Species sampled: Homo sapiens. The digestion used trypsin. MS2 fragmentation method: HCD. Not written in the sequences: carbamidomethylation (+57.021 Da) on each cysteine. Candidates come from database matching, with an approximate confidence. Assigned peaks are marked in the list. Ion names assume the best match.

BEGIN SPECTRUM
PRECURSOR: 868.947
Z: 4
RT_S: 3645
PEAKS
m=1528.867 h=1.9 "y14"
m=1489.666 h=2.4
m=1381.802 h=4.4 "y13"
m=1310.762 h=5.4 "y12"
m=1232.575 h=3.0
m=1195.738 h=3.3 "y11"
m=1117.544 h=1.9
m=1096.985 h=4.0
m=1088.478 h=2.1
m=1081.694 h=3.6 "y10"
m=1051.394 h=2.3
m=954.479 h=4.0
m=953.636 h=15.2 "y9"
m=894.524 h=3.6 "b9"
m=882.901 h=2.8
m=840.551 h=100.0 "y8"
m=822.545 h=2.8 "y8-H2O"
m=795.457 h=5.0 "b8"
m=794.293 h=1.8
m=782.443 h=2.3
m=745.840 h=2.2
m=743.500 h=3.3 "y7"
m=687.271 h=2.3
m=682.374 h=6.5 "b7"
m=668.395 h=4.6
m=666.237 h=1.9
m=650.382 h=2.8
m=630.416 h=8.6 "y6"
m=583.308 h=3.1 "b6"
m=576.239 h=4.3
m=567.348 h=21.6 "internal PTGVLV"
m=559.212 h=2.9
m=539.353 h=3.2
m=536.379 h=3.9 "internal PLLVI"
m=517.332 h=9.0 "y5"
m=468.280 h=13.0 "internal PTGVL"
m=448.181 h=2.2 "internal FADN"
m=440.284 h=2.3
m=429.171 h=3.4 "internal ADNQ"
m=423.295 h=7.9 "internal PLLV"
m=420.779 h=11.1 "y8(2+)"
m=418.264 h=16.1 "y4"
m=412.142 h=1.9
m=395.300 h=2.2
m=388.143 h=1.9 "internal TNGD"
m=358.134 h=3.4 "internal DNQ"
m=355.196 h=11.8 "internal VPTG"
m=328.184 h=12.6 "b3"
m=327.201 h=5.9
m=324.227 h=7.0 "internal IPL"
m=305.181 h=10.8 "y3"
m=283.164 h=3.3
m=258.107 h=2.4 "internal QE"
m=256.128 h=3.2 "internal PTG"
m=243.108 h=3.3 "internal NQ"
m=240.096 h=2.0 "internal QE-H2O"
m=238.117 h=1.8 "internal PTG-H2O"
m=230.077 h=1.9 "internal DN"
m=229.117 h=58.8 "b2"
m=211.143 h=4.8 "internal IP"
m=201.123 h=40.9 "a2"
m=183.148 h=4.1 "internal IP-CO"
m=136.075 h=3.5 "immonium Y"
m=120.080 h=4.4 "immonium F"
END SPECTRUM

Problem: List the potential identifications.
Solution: DLVPTGVLVTNGDYDQEQFADNQIPLLVIGTK - 0.99

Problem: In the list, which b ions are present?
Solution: b2, b3, b6, b7, b8 and b9.

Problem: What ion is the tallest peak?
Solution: At m/z 840.551: y8, corresponding to the last 8 residues (PLLVIGTK), charge 1+.

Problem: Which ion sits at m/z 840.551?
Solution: The signal at m/z 840.551 is annotated y8: the last 8 residues (PLLVIGTK), charge 1+.

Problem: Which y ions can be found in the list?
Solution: y3, y4, y5, y6, y7, y8, y9, y10, y11, y12, y13 and y14.